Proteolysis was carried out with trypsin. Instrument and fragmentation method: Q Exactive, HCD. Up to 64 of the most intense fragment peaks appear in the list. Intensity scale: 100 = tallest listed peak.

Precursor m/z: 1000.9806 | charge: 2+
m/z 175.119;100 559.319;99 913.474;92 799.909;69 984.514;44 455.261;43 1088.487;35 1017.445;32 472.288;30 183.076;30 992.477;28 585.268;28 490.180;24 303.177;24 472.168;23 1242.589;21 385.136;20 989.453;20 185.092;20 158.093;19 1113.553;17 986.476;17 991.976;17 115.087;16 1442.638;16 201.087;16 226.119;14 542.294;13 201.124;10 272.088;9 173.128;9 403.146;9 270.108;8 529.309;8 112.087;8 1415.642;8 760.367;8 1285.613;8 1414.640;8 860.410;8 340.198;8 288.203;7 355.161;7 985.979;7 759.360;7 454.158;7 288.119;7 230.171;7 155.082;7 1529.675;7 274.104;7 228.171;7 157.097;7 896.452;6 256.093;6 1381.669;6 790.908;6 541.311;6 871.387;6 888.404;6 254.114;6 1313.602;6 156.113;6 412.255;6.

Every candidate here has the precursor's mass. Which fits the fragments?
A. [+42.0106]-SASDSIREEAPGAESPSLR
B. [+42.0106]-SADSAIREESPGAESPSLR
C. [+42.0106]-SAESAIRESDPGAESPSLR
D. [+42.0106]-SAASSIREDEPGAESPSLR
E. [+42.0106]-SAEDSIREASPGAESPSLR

Best fit: A

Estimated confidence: 99%
Assignments: imm R-NH3 112.087 | int(PG) 155.082 | int(SP-CO) 157.097 | y1-NH3+ 158.093 | int(SI-CO) 173.128 | y1+ 175.119 | b2-H2O+ 183.076 | int(SP) 185.092 | b2+ 201.087 | int(SI) 201.124 | int(APG) 226.119 | int(ASD-H2O) 256.093 | b3-H2O+ 270.108 | int(ASD) 274.104 | b3+ 288.119 | y2+ 288.203 | int(EAPG) 355.161 | b4-H2O+ 385.136 | b4+ 403.146 | y4-NH3+ 455.261 | b5-H2O+ 472.168 | y4+ 472.288 | b5+ 490.180 | y5-H2O+ 541.311 | y5-NH3+ 542.294 | y5+ 559.319 | b7+ 759.360 | y15-H2O++ 790.908 | y15++ 799.909 | a8+ 860.410 | b8-NH3+ 871.387 | b8+ 888.404 | y9-NH3+ 896.452 | y9+ 913.474 | y10+ 984.514 | a9+ 989.453 | precursor-H2O++ 991.976 | precursor-H2O++ M+1 992.477 | b9+ 1017.445 | b10+ 1088.487 | y11+ 1113.553 | y12+ 1242.589 | b13+ 1313.602 | y13-NH3+ 1381.669 | a14+ 1414.640 | a14+ M+1 1415.642 | b14+ 1442.638 | b15+ 1529.675